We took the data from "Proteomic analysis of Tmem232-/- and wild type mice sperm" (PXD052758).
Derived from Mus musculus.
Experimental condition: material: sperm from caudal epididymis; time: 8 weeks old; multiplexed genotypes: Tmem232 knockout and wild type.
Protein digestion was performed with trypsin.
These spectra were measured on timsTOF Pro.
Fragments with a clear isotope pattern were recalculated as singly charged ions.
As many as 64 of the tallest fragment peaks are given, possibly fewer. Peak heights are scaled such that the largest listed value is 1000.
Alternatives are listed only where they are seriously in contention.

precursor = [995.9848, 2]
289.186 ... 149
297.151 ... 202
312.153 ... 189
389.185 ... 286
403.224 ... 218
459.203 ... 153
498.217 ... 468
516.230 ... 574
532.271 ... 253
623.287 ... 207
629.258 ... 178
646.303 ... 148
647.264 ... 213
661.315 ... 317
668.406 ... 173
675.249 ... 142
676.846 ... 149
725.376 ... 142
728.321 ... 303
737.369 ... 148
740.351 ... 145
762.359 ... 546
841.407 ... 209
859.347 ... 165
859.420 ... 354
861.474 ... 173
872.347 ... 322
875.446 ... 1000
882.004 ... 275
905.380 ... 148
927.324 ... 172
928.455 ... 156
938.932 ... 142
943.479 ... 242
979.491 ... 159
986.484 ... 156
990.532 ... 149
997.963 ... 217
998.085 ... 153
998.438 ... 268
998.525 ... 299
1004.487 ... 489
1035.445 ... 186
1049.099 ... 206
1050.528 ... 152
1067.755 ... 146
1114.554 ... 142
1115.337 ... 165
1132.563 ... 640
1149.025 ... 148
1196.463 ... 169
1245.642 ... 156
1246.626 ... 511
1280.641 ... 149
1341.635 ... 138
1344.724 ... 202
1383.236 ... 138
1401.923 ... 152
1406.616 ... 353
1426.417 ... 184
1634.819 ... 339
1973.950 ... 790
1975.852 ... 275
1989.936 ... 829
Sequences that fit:
* EEVTGMVLQELTEEDLR, probability 99%
Modifications: none; Calculated monoisotopic mass: 1989.9565 Da; Mass error: -0.7 ppm; Protein match: Sterile alpha motif domain-containing protein 9-like (Samd9l, Q69Z37); Protein positions: 40-56; Measured neutral mass: 1989.955 Da; Order taken from the database: E1-T4, D15-R17
Identified fragments: y7 at 875.446; y9 at 1132.563; b5 at 516.230; y6 at 762.359; y8 at 1004.487; b5-H2O at 498.217; b8 at 859.420; y5 at 661.315; b7-H2O at 728.321; int VTGM at 389.185; y4 at 532.271; y3 at 403.224; b6 at 647.264; b8-H2O at 841.407; b6-H2O at 629.258; y8-H2O at 986.484; y10 at 1245.642; b4 at 459.203; y9-H2O at 1114.554